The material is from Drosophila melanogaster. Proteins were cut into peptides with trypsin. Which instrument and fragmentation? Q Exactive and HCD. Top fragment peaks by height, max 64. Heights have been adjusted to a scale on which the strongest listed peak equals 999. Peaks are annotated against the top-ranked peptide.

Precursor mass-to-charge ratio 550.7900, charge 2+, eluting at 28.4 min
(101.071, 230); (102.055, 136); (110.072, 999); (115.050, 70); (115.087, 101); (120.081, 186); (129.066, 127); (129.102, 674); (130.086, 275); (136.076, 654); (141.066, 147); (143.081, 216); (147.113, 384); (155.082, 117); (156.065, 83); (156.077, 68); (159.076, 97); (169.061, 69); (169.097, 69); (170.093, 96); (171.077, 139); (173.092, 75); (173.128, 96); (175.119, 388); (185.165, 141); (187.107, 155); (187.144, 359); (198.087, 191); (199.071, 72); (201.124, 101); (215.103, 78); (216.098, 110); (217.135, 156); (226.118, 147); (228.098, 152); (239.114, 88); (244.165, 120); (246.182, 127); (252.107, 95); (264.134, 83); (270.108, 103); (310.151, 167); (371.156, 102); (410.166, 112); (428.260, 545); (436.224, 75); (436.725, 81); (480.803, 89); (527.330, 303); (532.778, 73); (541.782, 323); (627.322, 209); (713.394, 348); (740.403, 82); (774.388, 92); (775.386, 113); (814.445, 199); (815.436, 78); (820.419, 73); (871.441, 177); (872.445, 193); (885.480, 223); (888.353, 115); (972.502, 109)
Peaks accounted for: 428.260 -> y4; 175.119 -> y1; 713.394 -> y7; 541.782 -> parent-H2O 2+; 527.330 -> y5; 101.071 -> a1; 885.480 -> y9; 814.445 -> y8; 198.087 -> b2-H2O; 102.055 -> imm(E); 216.098 -> b2; 972.502 -> y10; 270.108 -> b3-NH3; 371.156 -> b4-NH3; 199.071 -> b2-NH3
Putative peptide: QSATGEVPVGR
Estimated probability: 99%
Modified residues: none
Monoisotopic mass: 1099.5622 Da
Precursor error: +3.0 ppm
Cleavages seen: 7 of 10
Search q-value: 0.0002
Protein match: LD34181p (SA1, Q9VM62)
Neutral mass: 1099.565 Da
Order not fixed by the main ion series: G5-E6, P8-G10